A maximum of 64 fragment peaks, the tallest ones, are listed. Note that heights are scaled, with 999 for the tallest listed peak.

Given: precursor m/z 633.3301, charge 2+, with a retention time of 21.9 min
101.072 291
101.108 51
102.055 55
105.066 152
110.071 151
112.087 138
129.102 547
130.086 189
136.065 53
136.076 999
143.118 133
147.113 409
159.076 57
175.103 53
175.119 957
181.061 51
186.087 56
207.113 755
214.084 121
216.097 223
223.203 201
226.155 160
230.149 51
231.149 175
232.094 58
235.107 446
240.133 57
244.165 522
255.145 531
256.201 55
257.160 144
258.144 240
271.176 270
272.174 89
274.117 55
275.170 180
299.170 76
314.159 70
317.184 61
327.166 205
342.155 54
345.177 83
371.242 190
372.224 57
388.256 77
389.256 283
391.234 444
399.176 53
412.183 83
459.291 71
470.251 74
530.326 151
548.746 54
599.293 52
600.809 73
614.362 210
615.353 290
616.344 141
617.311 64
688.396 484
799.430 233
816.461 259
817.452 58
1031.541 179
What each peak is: y1 = 147.113 | y2 = 275.170 | y3 = 388.256 | y4 = 459.291 | y5 = 530.326 | y7 = 688.396 | y8 = 816.461 | y10 = 1031.541 | b2 = 235.107 | y1-H2O = 129.102 | y1-NH3 = 130.086 | y2-H2O = 257.160 | y2-NH3 = 258.144 | y8-NH3 = 799.430 | a2 = 207.113 | imm(Q) = 101.072 | imm(K) = 101.108 | imm(Y) = 136.076
Possible peptides:
1) YASQQGTAALQK (high, 99%)
Chemical formula: C54H88N16O19
Calculated monoisotopic mass: 1264.6412 Da
Precursor error: +3.5 ppm
Intensity explained: 45%
Taxon: Homo sapiens
Order not fixed by the main ion series: Y1-A2, S3-Q4, G6-T7

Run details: Sample organism: Homo sapiens. Recorded for this sample: material: liver tissue; method: LC-MS/MS, Q Exactive HF. MS2 fragmentation method: HCD.